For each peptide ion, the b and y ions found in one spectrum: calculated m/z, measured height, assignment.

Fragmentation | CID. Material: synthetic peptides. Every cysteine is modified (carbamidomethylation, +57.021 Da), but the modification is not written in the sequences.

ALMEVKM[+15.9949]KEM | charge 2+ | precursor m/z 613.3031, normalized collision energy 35
185.128 <5> = b2+
279.101 <3> = y2+
316.169 <5> = b3+
391.201 <3> = y6++
407.196 <6> = y3+
410.209 <1> = b7++
445.212 <13> = b4+
455.722 <5> = y7++
474.256 <10> = b8++
521.242 <50> = y8++
538.778 <100> = b9++
544.280 <11> = b5+
554.231 <12> = y4+
577.785 <12> = y9++
672.375 <3> = b6+
682.326 <23> = y5+
781.395 <22> = y6+
819.410 <7> = b7+
910.437 <18> = y7+
947.505 <19> = b8+
1041.478 <14> = y8+
1076.548 <1> = b9+

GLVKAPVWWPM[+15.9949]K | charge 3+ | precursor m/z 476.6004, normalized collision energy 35
147.113 <2> = y1+
171.113 <13> = b2+
196.104 <1> = y3++
235.160 <1> = b5++
270.181 <7> = b3+
283.687 <21> = b6++
289.144 <10> = y4++
294.148 <1> = y2+
333.221 <14> = b7++
382.183 <72> = y5++
391.201 <36> = y3+
398.276 <6> = b4+
426.261 <37> = b8++
431.718 <5> = y6++
469.313 <10> = b5+
480.244 <1> = y7++
515.763 <2> = y8++
519.300 <22> = b9++
566.366 <14> = b6+
577.280 <32> = y4+
579.810 <23> = y9++
629.344 <100> = y10++
641.344 <11> = b11++
665.434 <56> = b7+
685.886 <1> = y11++
763.360 <39> = y5+
851.514 <19> = b8+
862.428 <1> = y6+
959.481 <1> = y7+
1030.518 <1> = y8+
1037.593 <1> = b9+

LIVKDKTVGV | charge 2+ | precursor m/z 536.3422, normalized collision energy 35
175.108 <1> = y2+
227.175 <14> = b2+
252.163 <1> = y5++
274.176 <5> = y3+
285.186 <1> = b5++
309.676 <1> = y6++
326.244 <5> = b3+
349.234 <1> = b6++
373.724 <8> = y7++
375.224 <2> = y4+
399.758 <4> = b7++
423.258 <22> = y8++
449.292 <5> = b8++
454.339 <10> = b4+
477.803 <100> = b9++
479.800 <10> = y9++
503.319 <13> = y5+
569.366 <5> = b5+
618.346 <14> = y6+
697.461 <3> = b6+
746.441 <14> = y7+
798.508 <5> = b7+
845.509 <23> = y8+
897.577 <3> = b8+
954.598 <5> = b9+
958.593 <1> = y9+

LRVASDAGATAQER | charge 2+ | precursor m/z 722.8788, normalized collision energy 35
270.192 <4> = b2+
304.162 <1> = y2+
357.201 <1> = b7++
366.685 <1> = y7++
369.261 <1> = b3+
385.711 <1> = b8++
402.204 <1> = y8++
421.230 <1> = b9++
432.220 <1> = y3+
440.298 <2> = b4+
471.754 <1> = b10++
503.233 <3> = y10++
503.257 <3> = y4+
507.272 <1> = b11++
527.330 <2> = b5+
571.302 <1> = b12++
588.286 <1> = y12++
604.305 <4> = y5+
635.823 <1> = b13++
642.357 <91> = b6+
666.337 <3> = y13++
675.342 <3> = y6+
732.363 <8> = y7+
770.416 <3> = b8+
803.401 <100> = y8+
841.453 <7> = b9+
918.428 <7> = y9+
942.500 <4> = b10+
1005.460 <10> = y10+
1013.537 <6> = b11+
1076.497 <11> = y11+
1141.596 <5> = b12+
1175.565 <16> = y12+
1270.639 <13> = b13+